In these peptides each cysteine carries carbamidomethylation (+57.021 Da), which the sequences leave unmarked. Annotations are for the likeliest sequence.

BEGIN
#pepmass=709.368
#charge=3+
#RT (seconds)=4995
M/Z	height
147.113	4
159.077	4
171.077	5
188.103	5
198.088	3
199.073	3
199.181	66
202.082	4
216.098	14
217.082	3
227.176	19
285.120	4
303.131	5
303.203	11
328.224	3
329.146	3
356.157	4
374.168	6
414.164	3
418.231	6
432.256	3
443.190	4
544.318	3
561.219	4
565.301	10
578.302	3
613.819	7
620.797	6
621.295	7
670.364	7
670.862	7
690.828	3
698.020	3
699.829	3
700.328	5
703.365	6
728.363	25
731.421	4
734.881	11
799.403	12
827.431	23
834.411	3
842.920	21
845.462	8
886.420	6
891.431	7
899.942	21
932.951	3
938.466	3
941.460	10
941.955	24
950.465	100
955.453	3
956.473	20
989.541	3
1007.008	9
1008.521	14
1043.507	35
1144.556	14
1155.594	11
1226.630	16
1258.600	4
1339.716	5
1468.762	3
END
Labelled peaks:
  147.113 y1
  188.103 internal TN-CO
  198.088 internal TN-H2O
  199.073 internal SE-H2O
  199.181 a2
  202.082 internal NS
  216.098 internal TN
  217.082 internal SE
  227.176 b2
  285.120 internal TNS-H2O
  303.131 internal TNS
  328.224 b3
  432.256 y3
  578.302 y9 2+
  613.819 y10 2+
  670.364 y11 2+
  670.862 y11 2+ 13C
  703.365 precursor-H2O 3+
  731.421 y6
  734.881 y12 2+
  799.403 y13 2+
  834.411 y14-NH3 2+
  842.920 y14 2+
  845.462 y7
  891.431 y15-NH3 2+
  899.942 y15 2+
  941.460 y16-H2O 2+
  941.955 y16-NH3 2+
  950.465 y16 2+
  1007.008 y17 2+
  1008.521 y8
  1155.594 y9
  1226.630 y10
  1339.716 y11
  1468.762 y12
Match: LITNSEEIAFYNGNKREK (0.99)
Formula: C93H148N26O31 | Theoretical neutral mass: 2125.0804 Da | Explained intensity: 66% | Cleavages seen: 14 of 17 | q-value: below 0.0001 | Neutral mass: 2125.082 Da
Probably mixed in: ASNTSEVYFDGVK (2+, m/z 708.84): b2 159.077, y3 303.203, b4 374.168, y4 418.231, y5 565.301, y6 728.363, y7 827.431, y8 956.473, y9 1043.507, y10 1144.556, y11 1258.600

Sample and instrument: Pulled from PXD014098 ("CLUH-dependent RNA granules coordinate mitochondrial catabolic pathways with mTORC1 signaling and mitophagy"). Sample source (organism): Mus musculus. Sample conditions: material: primary hepatocytes; genotype: liver-specific Cluh knockout. The digestion used trypsin. Instrument: Q Exactive (fragmentation by HCD).